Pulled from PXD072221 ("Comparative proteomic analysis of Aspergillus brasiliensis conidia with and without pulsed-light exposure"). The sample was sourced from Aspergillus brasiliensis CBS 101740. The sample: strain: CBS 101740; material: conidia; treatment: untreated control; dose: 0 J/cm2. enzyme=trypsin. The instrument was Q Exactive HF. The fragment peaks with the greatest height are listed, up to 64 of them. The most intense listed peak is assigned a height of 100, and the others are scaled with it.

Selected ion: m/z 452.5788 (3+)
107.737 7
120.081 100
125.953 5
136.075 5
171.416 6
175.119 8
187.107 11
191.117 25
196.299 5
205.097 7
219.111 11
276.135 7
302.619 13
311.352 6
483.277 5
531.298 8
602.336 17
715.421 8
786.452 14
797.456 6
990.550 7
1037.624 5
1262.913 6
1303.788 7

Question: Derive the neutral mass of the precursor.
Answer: In daltons, 1354.715, from (m/z − 1.00728) × 3.

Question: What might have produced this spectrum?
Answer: FAFGFALANNRK, probability 0.99

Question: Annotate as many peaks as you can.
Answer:
- immonium F, 120.08
- a2, 191.12
- int FG, 205.10
- b2, 219.11
- int AFG, 276.14
- y4, 531.30
- y5, 602.34
- y6, 715.42
- y7, 786.45
- y9, 990.55

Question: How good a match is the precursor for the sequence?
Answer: With a calculated m/z of 452.5788, the error comes to 0.0 ppm.

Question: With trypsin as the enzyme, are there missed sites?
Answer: Cleavage was missed after R11, for a total of 1.

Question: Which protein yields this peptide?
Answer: Isocitrate dehydrogenase [NAD] subunit 1, mitochondrial (ASPBRDRAFT_129332, A0A1L9UGJ5), residues 201 to 212.